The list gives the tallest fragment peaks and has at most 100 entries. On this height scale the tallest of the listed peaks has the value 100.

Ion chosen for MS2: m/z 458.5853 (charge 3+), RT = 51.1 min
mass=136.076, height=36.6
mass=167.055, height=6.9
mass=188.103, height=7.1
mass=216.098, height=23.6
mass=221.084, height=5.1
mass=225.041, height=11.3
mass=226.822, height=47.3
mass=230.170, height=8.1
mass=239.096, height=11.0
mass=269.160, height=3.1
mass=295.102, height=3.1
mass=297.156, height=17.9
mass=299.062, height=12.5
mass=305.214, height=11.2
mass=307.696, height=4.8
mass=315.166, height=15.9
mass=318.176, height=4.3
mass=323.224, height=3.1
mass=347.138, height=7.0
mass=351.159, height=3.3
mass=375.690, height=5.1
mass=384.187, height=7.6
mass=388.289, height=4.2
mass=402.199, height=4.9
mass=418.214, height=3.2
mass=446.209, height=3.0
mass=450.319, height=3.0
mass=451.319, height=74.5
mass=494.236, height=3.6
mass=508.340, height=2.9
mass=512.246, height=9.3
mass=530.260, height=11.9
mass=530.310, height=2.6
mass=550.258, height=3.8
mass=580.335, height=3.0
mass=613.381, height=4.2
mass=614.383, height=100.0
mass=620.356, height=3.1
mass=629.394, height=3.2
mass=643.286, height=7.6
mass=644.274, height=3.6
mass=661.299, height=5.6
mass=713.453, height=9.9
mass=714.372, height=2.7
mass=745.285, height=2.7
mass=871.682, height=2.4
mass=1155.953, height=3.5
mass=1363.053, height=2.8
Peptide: NTVSQMVYK[TMTpro]
ID confidence: confident
Elemental formula: C54[13C]7H101N13[15N]2O18S
Calculated mass: 1372.7345 Da
Precursor mass error: -0.3 ppm
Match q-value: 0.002
Order not shown by the fragments: N1-T2
Assignments: 451.319 y_1, 614.383 y_2, 307.696 y_2++, 713.453 y_3, 216.098 b_2, 315.166 b_3, 402.199 b_4, 530.260 b_5, 661.299 b_6, 297.156 b_3-H2O, 384.187 b_4-H2O, 512.246 b_5-H2O, 643.286 b_6-H2O, 644.274 b_6-NH3, 188.103 a_2, 347.138 int SQM, 446.209 int VSQM, 136.076 Y immonium, 305.214 tag ion

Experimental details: Proteins were proteolysed with trypsin. The experiment used Orbitrap Fusion Lumos as its mass spectrometer.